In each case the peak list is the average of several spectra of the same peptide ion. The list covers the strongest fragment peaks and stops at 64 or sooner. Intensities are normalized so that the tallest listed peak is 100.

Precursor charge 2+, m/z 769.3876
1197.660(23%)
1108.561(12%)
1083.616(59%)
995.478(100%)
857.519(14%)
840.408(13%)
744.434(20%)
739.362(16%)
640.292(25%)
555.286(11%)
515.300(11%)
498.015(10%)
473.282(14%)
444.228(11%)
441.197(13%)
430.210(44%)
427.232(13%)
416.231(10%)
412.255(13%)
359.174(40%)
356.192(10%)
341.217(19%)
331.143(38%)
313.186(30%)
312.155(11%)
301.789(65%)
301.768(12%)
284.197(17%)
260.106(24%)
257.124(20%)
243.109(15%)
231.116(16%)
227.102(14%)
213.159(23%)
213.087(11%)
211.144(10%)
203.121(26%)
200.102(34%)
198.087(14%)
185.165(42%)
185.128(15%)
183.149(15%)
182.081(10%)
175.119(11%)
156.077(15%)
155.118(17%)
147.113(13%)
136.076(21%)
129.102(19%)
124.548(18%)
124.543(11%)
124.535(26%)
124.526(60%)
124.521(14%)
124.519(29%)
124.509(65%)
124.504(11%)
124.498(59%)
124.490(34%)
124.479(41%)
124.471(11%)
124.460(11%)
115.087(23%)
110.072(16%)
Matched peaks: imm(H) at 110.07, y1 at 156.08, a2 at 203.12, b2 at 231.12, y2 at 257.12, internal PDV at 312.16, internal QAL at 313.19, internal MQA at 331.14, y3 at 356.19, b3 at 359.17, y4 at 427.23, b4 at 430.21, internal PDVE at 441.20, internal MQAL at 444.23, y5 at 555.29, internal PDVEQA at 640.29, y9 at 995.48, y10 at 1108.56
Interpretation: VMQALPDVEQAVTH
Estimated probability: 99%
Theoretical neutral mass: 1536.7606 Da
Intensity explained: 30%
Cleavages seen: 9 of 13
Protein match: Enterobactin synthase component F (entF, P11454)
Residues: 875-888
Species: Escherichia coli

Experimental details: This sample is of Escherichia coli origin. Fragmentation used: HCD.